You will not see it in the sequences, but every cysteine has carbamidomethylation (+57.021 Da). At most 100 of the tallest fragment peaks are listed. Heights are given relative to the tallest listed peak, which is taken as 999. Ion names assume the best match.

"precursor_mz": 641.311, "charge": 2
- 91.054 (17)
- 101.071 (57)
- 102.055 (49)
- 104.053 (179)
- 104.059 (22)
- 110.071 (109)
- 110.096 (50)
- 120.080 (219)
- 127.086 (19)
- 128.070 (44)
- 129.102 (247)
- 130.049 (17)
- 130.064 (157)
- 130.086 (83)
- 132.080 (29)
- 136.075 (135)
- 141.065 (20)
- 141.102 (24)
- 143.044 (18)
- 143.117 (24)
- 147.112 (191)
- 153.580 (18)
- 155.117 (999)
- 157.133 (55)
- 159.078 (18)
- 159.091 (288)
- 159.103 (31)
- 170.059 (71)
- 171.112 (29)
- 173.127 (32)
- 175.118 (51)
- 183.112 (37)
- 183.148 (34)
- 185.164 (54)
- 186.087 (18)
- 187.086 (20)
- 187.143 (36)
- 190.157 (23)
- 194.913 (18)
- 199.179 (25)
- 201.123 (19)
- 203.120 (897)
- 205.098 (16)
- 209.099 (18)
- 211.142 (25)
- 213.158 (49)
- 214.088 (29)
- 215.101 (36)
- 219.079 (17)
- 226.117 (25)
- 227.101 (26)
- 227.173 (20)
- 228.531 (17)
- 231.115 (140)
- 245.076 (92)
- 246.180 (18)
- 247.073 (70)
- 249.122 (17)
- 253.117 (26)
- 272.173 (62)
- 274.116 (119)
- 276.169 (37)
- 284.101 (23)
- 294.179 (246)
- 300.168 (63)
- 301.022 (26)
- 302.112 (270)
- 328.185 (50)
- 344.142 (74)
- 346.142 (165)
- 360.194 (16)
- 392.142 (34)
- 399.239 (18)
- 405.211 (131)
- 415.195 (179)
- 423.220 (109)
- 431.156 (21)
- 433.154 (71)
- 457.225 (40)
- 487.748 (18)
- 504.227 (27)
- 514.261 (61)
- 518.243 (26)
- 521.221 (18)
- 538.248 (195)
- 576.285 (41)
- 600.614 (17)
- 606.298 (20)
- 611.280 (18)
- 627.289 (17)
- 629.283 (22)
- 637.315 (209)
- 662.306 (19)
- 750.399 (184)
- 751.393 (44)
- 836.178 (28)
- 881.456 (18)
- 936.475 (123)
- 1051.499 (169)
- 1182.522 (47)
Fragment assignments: a2 at 203.120 | imm. W at 159.091 | int DW at 302.112 | y1-H2O at 129.102 | y2 at 294.179 | imm. F at 120.080 | y5 at 637.315 | y4 at 538.248 | y1 at 147.112 | y6 at 750.399 | imm. M at 104.053 | int DWL at 415.195 | y8 at 1051.499 | b3 at 346.142 | b2 at 231.115 | y3-H2O at 405.211 | y7 at 936.475 | int DW-CO at 274.116 | y3 at 423.220 | int DE at 245.076 | y1-NH3 at 130.086 | int VDE at 344.142 | int MDW at 433.154 | int MD at 247.073 | int WL at 300.168 | int WL-CO at 272.173 | int DWLV at 514.261 | int LV-CO at 185.164 | int LVD at 328.185 | imm. E at 102.055 | int LV at 213.158 | int LVDE at 457.225 | y2-H2O at 276.169 | int VD at 215.101 | int DEF at 392.142 | y4-NH3 at 521.221 | int WLV at 399.239 | int MD-CO at 219.079 | b5-H2O at 627.289
Proposed peptide: VMDWLVDEFK, 99%
PTMs: none
Monoisotopic mass: 1280.6111 Da
Explained intensity: 64%
From protein: Chaperone protein DnaK (dnaK, A0A0K2GDF1)
Measured neutral mass: 1280.607 Da
Residues whose order the peaks leave open: V1-M2

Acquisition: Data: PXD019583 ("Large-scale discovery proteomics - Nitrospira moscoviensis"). The sample analysed here came from Nitrospira moscoviensis. Proteolysis: trypsin. Instrument: Q Exactive.